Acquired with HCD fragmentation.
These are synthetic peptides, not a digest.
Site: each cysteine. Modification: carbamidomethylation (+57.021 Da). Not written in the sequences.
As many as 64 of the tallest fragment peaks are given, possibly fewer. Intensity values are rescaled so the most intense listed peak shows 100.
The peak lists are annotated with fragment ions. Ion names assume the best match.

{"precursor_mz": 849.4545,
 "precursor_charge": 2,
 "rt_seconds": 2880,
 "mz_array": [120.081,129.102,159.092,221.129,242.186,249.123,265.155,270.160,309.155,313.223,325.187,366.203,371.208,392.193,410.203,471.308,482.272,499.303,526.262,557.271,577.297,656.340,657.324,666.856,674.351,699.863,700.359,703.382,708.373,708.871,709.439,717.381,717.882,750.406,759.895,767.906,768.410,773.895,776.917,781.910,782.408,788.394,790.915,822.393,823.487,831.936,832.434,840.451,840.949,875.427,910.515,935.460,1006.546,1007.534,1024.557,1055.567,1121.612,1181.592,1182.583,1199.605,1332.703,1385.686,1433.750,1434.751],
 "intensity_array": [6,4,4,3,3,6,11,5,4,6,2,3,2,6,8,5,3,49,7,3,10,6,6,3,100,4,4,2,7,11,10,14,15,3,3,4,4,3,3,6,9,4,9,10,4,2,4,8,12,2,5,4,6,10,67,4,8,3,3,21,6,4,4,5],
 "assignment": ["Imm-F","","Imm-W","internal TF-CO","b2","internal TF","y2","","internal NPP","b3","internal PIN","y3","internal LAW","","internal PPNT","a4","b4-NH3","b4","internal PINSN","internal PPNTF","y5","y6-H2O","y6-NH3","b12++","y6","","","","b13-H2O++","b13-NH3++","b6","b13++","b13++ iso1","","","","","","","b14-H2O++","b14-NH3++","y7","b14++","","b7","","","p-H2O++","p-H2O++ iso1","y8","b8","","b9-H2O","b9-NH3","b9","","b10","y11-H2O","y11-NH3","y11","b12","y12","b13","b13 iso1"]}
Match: KLAWPINSNPPNTFV
Match confidence: 0.99
Modified residues: none | Formula: C80H120N20O21 | Calculated monoisotopic mass: 1696.8937 Da | Error: +0.4 ppm | Precursor neutral mass: 1696.894 Da